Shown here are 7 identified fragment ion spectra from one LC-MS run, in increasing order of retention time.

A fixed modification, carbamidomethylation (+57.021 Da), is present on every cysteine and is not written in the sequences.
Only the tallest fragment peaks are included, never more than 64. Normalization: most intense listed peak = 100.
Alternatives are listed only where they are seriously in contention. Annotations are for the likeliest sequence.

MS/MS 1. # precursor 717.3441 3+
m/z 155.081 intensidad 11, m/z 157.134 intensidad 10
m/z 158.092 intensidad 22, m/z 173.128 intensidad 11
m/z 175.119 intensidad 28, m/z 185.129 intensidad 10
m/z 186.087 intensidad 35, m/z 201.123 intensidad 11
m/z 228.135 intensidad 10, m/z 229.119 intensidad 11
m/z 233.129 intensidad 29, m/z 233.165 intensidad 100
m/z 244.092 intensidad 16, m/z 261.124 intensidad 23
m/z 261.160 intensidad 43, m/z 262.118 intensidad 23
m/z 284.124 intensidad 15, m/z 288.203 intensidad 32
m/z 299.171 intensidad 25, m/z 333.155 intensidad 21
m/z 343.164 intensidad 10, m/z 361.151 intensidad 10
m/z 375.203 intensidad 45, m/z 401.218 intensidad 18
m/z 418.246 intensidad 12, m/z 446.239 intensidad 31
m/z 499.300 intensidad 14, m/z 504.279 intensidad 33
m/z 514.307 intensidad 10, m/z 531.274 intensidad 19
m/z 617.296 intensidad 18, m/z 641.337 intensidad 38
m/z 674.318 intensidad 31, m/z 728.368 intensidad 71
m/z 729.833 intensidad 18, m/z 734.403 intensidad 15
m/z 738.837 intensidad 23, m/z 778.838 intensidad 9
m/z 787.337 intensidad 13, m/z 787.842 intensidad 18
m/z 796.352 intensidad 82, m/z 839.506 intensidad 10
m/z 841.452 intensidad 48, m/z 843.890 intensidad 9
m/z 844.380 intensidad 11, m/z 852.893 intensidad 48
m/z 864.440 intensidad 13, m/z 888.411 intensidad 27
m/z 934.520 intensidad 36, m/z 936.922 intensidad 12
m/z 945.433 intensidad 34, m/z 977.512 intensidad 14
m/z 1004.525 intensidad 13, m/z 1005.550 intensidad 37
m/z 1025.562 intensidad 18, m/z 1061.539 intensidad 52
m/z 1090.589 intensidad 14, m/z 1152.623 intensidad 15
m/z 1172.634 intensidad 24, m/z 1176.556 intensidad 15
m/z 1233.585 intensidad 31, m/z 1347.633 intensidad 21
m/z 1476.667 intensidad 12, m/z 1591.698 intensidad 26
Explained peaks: y1 +R at 175.12; y2 +L at 288.20; y4 +SE at 504.28; y5 +H at 641.34; y6 +S at 728.37; y7 +L at 841.45; y8 +Y at 1004.53; y9 +G at 1061.54; y9++ at 531.27; y10 +D at 1176.56; y11 +G at 1233.59; y11++ at 617.30; y12 +N at 1347.63; y12++ at 674.32; y13 +E at 1476.67; y13++ at 738.84; y14 +D at 1591.70; y14++ at 796.35; y15++ +I at 852.89; y16++ +A at 888.41; y17++ +N at 945.43; b2 +LF at 261.16; b3 +N at 375.20; b4 +A at 446.24; y1-NH3 at 158.09; y13-H2O++ at 729.83; y14-NH3++ at 787.84; y15-H2O++ at 843.89; y15-NH3++ at 844.38; y17-NH3++ at 936.92; a2 at 233.17; a4 at 418.25; internal-AI-CO at 157.13; internal-LS-CO at 173.13; internal-AI at 185.13; internal-NA at 186.09; internal-LS at 201.12; internal-ID at 229.12; internal-EN at 244.09; internal-FN at 262.12; internal-NAI at 299.17; internal-FNA at 333.16
Proposed sequence: LFNAIDENGDGYLSHSELR [0.99]
Mods: none
Bonds covered: 16 of 18
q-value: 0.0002
Protein match: Uncharacterized protein LOC104218248 (LOC104218248, A0A1U7VFZ6)
Order not fixed by the main ion series: L1-F2, S16-E17

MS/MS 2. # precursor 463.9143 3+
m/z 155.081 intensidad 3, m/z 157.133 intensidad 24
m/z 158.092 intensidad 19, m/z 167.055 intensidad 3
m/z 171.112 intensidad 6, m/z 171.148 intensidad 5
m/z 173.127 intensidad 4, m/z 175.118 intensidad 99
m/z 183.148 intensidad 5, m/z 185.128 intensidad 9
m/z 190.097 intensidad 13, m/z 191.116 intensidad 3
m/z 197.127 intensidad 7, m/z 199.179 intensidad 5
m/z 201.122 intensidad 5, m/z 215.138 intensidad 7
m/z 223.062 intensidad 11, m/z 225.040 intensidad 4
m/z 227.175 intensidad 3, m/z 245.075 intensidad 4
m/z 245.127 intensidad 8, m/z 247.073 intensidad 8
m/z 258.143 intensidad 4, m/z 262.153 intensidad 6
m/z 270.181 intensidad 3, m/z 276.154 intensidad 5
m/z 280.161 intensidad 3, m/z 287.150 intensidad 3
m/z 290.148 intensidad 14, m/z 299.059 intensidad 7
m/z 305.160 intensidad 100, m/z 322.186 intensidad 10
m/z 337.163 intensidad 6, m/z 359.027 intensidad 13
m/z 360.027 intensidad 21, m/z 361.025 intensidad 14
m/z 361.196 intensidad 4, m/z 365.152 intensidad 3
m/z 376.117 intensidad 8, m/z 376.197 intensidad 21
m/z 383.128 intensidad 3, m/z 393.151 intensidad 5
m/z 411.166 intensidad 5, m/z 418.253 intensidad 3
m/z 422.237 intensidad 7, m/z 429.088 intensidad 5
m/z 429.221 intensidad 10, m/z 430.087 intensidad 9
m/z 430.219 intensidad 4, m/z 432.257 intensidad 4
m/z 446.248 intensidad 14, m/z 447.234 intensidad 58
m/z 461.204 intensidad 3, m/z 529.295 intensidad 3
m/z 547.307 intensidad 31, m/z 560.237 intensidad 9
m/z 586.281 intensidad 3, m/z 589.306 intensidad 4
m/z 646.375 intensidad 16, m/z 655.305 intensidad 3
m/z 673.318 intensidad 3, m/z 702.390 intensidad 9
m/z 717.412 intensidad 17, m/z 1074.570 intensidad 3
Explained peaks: y2 +EK at 276.15; y5 +VAT at 547.31; y6 +V at 646.38; y7 +A at 717.41; y10 +DEI at 1074.57; b2 +AL at 185.13; b5 +MDE at 560.24; b6 +I at 673.32; y2-H2O at 258.14; y5-H2O at 529.30; b6-H2O at 655.31; a2 at 157.13
Proposed sequence: ALMDEIAVVATEK [0.99]
Mods: none
Bonds covered: 7 of 12
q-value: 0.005
Order not fixed by the main ion series: A1-L2, D4-E5, V9-T11, E12-K13

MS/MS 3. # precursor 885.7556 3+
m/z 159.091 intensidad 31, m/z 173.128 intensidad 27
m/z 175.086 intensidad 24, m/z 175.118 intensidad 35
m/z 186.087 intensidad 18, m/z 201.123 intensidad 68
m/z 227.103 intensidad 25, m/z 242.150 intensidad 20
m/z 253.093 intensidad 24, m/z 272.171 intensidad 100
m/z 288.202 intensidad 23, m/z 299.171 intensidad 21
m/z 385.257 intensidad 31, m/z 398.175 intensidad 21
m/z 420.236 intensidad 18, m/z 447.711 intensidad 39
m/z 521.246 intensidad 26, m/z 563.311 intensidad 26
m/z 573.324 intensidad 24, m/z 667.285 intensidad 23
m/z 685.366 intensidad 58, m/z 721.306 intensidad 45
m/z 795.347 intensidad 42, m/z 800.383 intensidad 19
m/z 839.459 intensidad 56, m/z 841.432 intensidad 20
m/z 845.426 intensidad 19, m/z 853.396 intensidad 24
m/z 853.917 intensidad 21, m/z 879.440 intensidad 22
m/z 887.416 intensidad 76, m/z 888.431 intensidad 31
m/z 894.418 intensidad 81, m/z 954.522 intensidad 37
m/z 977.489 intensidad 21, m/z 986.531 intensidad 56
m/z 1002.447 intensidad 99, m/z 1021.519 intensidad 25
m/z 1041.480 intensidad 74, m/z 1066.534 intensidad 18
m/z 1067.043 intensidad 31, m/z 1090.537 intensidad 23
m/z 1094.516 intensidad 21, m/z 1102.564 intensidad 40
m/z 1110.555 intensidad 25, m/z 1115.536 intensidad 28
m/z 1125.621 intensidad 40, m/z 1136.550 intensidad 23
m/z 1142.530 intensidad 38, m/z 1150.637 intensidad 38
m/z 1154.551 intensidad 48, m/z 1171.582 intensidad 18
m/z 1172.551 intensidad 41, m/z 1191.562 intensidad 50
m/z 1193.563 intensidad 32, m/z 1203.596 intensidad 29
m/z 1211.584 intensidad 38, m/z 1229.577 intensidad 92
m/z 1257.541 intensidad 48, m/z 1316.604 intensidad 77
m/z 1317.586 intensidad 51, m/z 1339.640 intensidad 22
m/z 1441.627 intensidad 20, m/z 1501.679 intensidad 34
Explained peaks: y1 +R at 175.12; y2 +P at 272.17; y3 +L at 385.26; y6 +GNE at 685.37; y7 +D at 800.38; y8 +S at 887.42; y9 +D at 1002.45; y10 +L at 1115.54; y11 +G at 1172.55; y12 +G at 1229.58; y13 +S at 1316.60; y15 +GQ at 1501.68; b2 +DH at 253.09; b6 at 667.29; b7 +Q at 795.35; b7++ at 398.18; b8 +V at 894.42; b8++ at 447.71; b9 +F at 1041.48; b9++ at 521.25; b10 +L at 1154.55; b11 +G at 1211.58; b12 +Q at 1339.64; b10-H2O at 1136.55; b11-H2O at 1193.56; internal-GQ at 186.09; internal-IQ at 242.15; internal-LGQ at 299.17
Proposed sequence: DHPGM[Oxidation]IQVFLGQSGGLDSDGNELPR [0.98]
Mods: oxidation on M5
Bonds covered: 18 of 24
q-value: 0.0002
Order not fixed by the main ion series: D1-H2, P3-I6, G20-E22

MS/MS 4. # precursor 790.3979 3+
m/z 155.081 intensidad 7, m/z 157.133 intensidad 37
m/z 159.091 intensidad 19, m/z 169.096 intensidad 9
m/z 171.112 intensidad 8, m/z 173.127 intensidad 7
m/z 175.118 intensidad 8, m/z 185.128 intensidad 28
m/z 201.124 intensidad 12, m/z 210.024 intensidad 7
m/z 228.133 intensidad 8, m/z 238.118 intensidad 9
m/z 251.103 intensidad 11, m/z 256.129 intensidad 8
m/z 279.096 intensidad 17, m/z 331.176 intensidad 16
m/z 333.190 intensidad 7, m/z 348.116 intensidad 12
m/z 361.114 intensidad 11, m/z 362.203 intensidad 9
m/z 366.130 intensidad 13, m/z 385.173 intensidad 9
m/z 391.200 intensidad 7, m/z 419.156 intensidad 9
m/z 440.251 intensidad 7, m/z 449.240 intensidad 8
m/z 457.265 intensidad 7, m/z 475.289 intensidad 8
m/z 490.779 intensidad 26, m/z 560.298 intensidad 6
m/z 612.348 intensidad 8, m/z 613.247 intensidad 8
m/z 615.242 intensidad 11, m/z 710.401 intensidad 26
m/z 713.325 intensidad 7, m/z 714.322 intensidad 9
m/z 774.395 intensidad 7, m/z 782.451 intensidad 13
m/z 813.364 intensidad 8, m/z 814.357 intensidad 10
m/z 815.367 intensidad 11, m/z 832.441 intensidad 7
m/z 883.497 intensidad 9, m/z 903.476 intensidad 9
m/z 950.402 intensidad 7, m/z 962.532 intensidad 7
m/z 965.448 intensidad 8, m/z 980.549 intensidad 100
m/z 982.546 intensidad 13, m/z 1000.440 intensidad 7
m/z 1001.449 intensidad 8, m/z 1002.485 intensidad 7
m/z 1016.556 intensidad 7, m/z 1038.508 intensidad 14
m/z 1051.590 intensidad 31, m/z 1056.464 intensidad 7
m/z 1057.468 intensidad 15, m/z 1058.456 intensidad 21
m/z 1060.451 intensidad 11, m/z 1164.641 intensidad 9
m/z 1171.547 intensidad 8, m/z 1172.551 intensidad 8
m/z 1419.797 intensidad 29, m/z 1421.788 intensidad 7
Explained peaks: y4 at 362.20; y5 +L at 475.29; y6 +H at 612.35; y8 +GL at 782.45; y9 +T at 883.50; y10 +P at 980.55; y10++ at 490.78; y11 +A at 1051.59; y15 at 1419.80; y15++ at 710.40; b2 +AI at 185.13; b8 at 950.40; y10-H2O at 962.53; a2 at 157.13; internal-PG at 155.08; internal-AP at 169.10; internal-GL at 171.11; internal-LGG at 228.13; internal-PGT-H2O at 238.12; internal-PGT at 256.13; internal-EPGT at 385.17; internal-PGTLA at 440.25
Proposed sequence: AIMNDFEEPGTLAPTGLHLGGTK [0.90]
Mods: none
Bonds covered: 9 of 22
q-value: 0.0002
Protein match: Profilin (LOC104226181, A0A1U7WGL4)
Order not fixed by the main ion series: A1-I2, M3-E8, P9-L12, G16-L17, G20-K23

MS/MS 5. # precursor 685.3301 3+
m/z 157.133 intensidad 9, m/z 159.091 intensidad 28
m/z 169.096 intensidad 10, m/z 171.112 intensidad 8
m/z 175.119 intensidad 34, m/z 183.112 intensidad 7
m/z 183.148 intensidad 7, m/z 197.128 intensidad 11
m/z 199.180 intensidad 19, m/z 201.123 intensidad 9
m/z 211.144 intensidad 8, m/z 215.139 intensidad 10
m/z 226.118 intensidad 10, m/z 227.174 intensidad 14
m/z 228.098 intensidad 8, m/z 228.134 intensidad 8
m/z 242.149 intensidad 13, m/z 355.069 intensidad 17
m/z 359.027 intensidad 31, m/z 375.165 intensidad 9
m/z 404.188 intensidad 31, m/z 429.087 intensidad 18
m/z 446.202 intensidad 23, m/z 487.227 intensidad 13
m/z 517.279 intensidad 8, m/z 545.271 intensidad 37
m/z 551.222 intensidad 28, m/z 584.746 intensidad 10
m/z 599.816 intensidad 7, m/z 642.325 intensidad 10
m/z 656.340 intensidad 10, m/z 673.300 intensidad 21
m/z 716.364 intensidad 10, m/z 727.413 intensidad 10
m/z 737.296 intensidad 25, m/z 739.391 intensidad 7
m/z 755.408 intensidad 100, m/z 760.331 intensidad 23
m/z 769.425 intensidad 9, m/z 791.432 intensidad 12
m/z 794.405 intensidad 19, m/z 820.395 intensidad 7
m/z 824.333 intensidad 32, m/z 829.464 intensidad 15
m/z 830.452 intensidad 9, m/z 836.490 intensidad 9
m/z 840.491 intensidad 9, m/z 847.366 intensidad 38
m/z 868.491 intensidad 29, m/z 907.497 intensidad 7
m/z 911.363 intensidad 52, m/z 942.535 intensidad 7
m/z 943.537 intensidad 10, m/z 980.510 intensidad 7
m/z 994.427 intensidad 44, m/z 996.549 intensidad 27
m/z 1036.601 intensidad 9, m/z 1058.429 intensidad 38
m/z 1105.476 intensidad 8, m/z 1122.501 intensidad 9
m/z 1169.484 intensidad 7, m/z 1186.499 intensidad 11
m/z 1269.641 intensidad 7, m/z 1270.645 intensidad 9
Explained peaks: y1 +R at 175.12; y4 +GGD at 404.19; y5 +M[Oxidation] at 551.22; y6 +W at 737.30; y7 +S at 824.33; y8 +S at 911.36; y9 +F at 1058.43; y10 +Q at 1186.50; b2 +VP at 197.13; b5 +YNA at 545.27; b6 +P at 642.33; b7 +L at 755.41; b8 +I at 868.49; b9 +Q at 996.55; y5-CH4SO at 487.23; y6-CH4SO at 673.30; y7-CH4SO at 760.33; y8-CH4SO at 847.37; y10-H2O++ at 584.75; a5 at 517.28; a7 at 727.41; a8 at 840.49; internal-AP at 169.10; internal-PL-CO at 183.15; internal-LI-CO at 199.18; internal-PL at 211.14; internal-LI at 227.17; internal-IQ at 242.15; internal-PYN at 375.17; internal-PYNA at 446.20; internal-PYNAPL at 656.34; immonium W at 159.09
Proposed sequence: VPYNAPLIQFSSWM[Oxidation]GGDR [0.99]
Mods: oxidation on M14
Bonds covered: 12 of 17
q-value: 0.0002
Order not fixed by the main ion series: V1-P2, Y3-A5, G15-D17

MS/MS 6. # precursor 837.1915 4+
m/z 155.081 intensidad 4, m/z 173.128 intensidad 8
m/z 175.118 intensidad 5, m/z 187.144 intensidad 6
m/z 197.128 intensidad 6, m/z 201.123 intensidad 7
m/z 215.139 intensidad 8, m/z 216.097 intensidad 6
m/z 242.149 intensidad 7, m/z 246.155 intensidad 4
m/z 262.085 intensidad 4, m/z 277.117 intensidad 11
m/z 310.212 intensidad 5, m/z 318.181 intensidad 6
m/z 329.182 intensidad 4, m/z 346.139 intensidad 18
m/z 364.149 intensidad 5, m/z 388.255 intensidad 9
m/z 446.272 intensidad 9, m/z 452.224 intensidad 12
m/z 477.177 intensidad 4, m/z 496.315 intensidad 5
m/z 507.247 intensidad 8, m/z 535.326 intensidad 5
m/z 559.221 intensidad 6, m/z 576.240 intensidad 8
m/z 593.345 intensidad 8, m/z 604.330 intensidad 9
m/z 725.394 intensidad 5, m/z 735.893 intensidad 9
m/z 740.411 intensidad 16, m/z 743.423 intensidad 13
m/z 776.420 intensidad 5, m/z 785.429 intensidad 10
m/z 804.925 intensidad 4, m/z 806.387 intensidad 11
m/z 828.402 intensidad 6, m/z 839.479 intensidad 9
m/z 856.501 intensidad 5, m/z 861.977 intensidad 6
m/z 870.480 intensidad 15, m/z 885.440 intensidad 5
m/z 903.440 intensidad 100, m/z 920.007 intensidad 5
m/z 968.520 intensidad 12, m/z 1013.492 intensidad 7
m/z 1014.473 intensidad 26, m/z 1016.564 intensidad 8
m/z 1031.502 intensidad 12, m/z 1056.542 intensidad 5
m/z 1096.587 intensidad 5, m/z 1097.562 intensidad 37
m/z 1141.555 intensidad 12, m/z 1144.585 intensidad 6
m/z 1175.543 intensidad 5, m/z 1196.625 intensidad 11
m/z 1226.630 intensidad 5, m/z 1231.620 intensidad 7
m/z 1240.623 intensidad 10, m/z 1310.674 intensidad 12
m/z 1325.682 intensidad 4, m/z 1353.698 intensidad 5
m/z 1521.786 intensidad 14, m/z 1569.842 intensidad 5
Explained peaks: y4 at 388.26; y6 +TD at 604.33; y8 +SD at 806.39; y9 +P at 903.44; y9++ at 452.22; y10 +Q at 1031.50; y11 +I at 1144.59; y12 +S at 1231.62; b2 +IT at 215.14; b7 at 743.42; b14++ at 735.89; b15 +V at 1569.84; b15++ at 785.43; b17++ +IG at 870.48; b18++ +V at 920.01; y2-NH3 at 201.12; y10-H2O at 1013.49; y10-NH3 at 1014.47; y10-H2O++ at 507.25; b2-H2O at 197.13; b3-H2O at 310.21; b5-H2O at 496.32; b15-H2O++ at 776.42; a2 at 187.14; internal-QS at 216.10; internal-IQ at 242.15; internal-FE at 277.12; internal-VTQ at 329.18; internal-FES-H2O at 346.14; internal-FES at 364.15
Proposed sequence: ITLSVTQSKPQTGEVIGVFESIQPSDTDLGAK [0.90]
Mods: none
Bonds covered: 13 of 31
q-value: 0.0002
Order not fixed by the main ion series: I1-T2, L3-Q7, S8-E14, I16-G17, F19-E20, S25-D26, T27-D28, L29-K32

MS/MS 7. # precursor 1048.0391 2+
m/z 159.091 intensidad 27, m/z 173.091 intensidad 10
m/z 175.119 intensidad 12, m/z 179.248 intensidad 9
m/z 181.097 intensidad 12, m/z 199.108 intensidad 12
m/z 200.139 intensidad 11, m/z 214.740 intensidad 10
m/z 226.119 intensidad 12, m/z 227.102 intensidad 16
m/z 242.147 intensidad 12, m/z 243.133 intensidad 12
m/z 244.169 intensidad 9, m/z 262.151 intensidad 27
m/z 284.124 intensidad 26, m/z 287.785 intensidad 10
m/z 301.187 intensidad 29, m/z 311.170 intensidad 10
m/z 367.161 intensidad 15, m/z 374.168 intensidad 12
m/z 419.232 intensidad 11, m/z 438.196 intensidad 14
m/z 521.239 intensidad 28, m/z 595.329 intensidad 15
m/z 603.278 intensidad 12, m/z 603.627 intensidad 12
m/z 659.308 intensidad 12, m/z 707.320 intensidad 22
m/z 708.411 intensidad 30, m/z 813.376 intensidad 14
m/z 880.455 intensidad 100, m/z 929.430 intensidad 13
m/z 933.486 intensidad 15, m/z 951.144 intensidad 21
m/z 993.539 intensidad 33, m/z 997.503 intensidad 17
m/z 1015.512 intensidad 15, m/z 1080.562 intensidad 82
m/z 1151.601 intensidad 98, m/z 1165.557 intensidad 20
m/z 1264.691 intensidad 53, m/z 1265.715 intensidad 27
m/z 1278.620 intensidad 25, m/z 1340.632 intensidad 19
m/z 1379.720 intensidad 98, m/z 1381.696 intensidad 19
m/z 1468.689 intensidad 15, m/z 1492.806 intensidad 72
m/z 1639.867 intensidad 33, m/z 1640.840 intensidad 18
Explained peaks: y1 +R at 175.12; y2 +S at 262.15; y5 +FSV at 595.33; y6 +L at 708.41; y8 +GD at 880.46; y9 +I at 993.54; y10 +S at 1080.56; y11 +A at 1151.60; y12 +L at 1264.69; y13 +D at 1379.72; y14 +L at 1492.81; y15 +F at 1639.87; y17++ +PE at 933.49; b2 +AT at 173.09; b6 at 603.28; b10 at 1015.51; b5-H2O at 438.20; b8-H2O at 813.38; b10-H2O at 997.50; internal-PE-CO at 199.11; internal-PE at 227.10; internal-GPE at 284.12
Proposed sequence: ATGPEFLDLASIGDLFSVSR [0.99]
Mods: none
Bonds covered: 14 of 19
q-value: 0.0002
Order not fixed by the main ion series: A1-T2, P4-E5, G13-D14, F16-V18

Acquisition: The analysed material came from Nicotiana benthamiana. Sample conditions: material: leaf; treatment: biotin labelling; time: 2 h; extract: streptavidin enrichment of biotinylated proteins. The proteins underwent trypsin digestion. Recorded with HCD fragmentation (instrument: Q Exactive).